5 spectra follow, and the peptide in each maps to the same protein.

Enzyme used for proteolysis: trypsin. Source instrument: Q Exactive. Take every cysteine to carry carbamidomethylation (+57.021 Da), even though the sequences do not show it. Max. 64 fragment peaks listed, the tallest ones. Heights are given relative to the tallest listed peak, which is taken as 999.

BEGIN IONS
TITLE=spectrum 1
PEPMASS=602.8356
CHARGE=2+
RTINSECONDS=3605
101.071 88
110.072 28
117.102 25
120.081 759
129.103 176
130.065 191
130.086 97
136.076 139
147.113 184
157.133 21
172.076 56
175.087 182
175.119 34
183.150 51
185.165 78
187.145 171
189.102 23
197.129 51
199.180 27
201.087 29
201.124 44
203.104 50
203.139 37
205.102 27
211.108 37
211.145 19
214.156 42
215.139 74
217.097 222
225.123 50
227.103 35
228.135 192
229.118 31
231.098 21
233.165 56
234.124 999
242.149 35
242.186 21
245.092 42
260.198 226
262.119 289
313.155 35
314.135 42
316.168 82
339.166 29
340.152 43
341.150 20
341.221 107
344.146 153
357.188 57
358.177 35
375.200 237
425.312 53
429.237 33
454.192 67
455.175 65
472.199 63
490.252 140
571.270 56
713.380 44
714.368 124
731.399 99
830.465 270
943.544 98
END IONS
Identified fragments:
147.113	y1
260.198	y2
490.252	y4
731.399	y6
830.465	y7
943.544	y8
262.119	b2
375.200	b3
129.103	y1-H2O
130.086	y1-NH3
242.186	y2-H2O
713.380	y6-H2O
714.368	y6-NH3
245.092	b2-NH3
358.177	b3-NH3
234.124	a2
201.124	internal LD-CO
214.156	internal QL-CO
228.135	internal VQ
229.118	internal LD
242.149	internal QL
341.221	internal IVQ
344.146	internal LDD
101.071	immonium Q
120.081	immonium F
Best match: NFIVQLDDLK
Estimated probability: 99%
Also possible: -

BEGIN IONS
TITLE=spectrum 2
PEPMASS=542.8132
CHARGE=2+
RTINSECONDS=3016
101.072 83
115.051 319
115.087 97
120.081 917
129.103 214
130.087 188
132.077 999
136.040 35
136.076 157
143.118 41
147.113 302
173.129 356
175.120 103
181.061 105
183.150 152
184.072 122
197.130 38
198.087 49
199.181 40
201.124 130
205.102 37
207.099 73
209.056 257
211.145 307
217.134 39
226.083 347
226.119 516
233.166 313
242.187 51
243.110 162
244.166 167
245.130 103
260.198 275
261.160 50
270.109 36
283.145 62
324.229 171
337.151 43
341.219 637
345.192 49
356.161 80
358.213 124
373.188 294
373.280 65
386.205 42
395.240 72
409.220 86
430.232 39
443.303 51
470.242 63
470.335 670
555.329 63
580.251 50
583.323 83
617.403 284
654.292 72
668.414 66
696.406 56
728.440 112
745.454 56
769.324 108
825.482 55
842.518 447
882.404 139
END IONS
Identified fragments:
147.113	y1
260.198	y2
373.280	y3
470.335	y4
617.403	y5
842.518	y7
243.110	b2
129.103	y1-H2O
130.087	y1-NH3
242.187	y2-H2O
728.440	y6-NH3
825.482	y7-NH3
226.083	b2-NH3
324.229	internal PLL
358.213	internal FPL
373.188	internal PQF
470.242	internal PQFP
583.323	internal PQFPL
696.406	internal PQFPLL
101.072	immonium Q
120.081	immonium F
Best match: NQPQFPLLK
Estimated probability: 99%
Also possible: -

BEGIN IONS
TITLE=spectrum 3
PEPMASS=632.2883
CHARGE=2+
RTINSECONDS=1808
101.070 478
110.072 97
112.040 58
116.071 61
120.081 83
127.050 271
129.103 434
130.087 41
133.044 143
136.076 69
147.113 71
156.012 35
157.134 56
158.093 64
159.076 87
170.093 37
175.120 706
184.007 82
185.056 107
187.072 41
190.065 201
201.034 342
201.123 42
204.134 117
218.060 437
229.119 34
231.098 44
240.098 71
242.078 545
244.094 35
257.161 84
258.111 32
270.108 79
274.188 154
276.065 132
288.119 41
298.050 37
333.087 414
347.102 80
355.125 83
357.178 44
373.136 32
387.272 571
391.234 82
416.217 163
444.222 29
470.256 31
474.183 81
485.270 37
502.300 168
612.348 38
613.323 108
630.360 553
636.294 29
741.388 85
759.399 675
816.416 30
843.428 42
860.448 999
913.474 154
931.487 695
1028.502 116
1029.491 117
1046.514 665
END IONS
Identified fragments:
175.120	y1
274.188	y2
387.272	y3
502.300	y4
630.360	y5
759.399	y6
860.448	y7
931.487	y8
1046.514	y9
218.060	b2
333.087	b3
158.093	y1-NH3
257.161	y2-NH3
485.270	y4-NH3
612.348	y5-H2O
741.388	y6-H2O
843.428	y7-NH3
913.474	y8-H2O
1028.502	y9-H2O
1029.491	y9-NH3
190.065	a2
159.076	internal DA-CO
187.072	internal DA
201.123	internal DL-CO
229.119	internal DL
231.098	internal TE
240.098	internal EQ-H2O
244.094	internal QD
258.111	internal EQ
270.108	internal DAT-H2O
276.065	internal CD
288.119	internal DAT
347.102	internal CDA
355.125	internal EQD-H2O
357.178	internal QDL
373.136	internal EQD
474.183	internal TEQD
101.070	immonium Q
133.044	immonium C(cam)
Best match: GCDATEQDLVR
Estimated probability: 99%
Also possible: -

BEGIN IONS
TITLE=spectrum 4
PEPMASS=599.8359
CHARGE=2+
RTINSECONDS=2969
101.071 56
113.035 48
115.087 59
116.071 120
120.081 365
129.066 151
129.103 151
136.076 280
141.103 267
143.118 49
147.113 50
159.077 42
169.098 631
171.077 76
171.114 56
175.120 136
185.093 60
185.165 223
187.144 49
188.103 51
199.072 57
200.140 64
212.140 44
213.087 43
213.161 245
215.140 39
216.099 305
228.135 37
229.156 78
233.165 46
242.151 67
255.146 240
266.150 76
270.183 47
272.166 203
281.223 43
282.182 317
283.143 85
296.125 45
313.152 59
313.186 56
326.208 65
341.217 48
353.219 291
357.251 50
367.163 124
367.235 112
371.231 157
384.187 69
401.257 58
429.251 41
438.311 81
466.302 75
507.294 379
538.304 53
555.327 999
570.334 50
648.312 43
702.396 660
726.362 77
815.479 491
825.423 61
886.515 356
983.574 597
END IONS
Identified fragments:
175.120	y1
555.327	y5
702.396	y6
815.479	y7
886.515	y8
983.574	y9
216.099	b2
313.152	b3
384.187	b4
255.146	y2-NH3
538.304	y5-NH3
199.072	b2-NH3
296.125	b3-NH3
367.163	b4-NH3
188.103	a2
141.103	internal PA-CO
169.098	internal PA
185.093	internal PS
282.182	internal PAL
283.143	internal NPA
429.251	internal PALF
120.081	immonium F
Best match: TNPALFPSVPR
Estimated probability: 99%
Also possible: -

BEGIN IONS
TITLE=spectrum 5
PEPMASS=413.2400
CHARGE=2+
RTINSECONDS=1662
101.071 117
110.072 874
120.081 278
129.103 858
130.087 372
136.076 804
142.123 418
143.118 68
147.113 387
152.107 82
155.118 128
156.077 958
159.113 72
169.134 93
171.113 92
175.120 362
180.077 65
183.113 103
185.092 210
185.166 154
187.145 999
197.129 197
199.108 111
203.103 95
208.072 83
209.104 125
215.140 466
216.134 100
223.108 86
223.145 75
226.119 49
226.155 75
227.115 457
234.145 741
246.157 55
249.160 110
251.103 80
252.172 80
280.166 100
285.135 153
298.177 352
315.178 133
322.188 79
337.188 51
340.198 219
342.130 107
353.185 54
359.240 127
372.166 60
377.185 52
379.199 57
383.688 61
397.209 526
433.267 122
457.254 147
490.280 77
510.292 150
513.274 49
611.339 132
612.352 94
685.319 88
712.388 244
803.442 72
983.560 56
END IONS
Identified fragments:
147.113	y1
234.145	y2
397.209	y3
510.292	y4
611.339	y5
712.388	y6
215.140	b2
129.103	y1-H2O
130.087	y1-NH3
216.134	y2-H2O
379.199	y3-H2O
197.129	b2-H2O
298.177	b3-H2O
187.145	a2
136.076	immonium Y
Best match: ITTLYSK
Estimated probability: 99%
Also possible: -

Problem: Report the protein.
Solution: AMP-dependent synthetase/ligase domain-containing protein (HMPREF9195_01413, A0AA87NQJ2, Treponema medium).

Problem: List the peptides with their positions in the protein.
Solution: GCDATEQDLVR (90-100), NQPQFPLLK (124-132), NFIVQLDDLK (213-222), TNPALFPSVPR (275-285), ITTLYSK (626-632).

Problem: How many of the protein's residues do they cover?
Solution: Coverage by residue: 48 of 640 (8%).